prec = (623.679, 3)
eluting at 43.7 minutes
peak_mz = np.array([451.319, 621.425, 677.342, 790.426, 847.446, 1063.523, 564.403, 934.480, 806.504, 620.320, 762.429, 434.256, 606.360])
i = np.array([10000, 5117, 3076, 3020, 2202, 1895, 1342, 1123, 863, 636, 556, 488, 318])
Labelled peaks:
- b1, 434.256
- y1, 451.319
- y2, 564.403
- b3, 620.320
- y3, 621.425
- b4, 677.342
- a5, 762.429
- b5, 790.426
- y5, 806.504
- b6, 847.446
- b7, 934.480
- b8, 1063.523
Assignment: [+304.2071]-EGEGLGSEGQGIK[+304.2071]
Estimated probability: 99%
PTMs: a TMTpro tag on the N-terminus and a TMTpro tag on K13
Chemical formula: C67[13C]14H135N17[15N]4O28
Monoisotopic mass: 1868.0137 Da
Intensity explained: 99%
Bond coverage: 10 of 12
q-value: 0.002
Precursor neutral mass: 1868.015 Da
Order not fixed by the main ion series: G2-E3, G9-Q10

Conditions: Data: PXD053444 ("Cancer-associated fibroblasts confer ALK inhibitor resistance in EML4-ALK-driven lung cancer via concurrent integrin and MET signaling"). The sample was prepared from Homo sapiens. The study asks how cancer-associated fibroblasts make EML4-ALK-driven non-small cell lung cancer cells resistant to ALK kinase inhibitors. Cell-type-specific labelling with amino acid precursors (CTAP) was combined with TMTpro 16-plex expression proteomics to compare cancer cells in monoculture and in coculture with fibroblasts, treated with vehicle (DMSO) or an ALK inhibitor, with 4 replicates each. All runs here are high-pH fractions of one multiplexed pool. Peptides were produced with trypsin as the protease. The instrument was Q Exactive.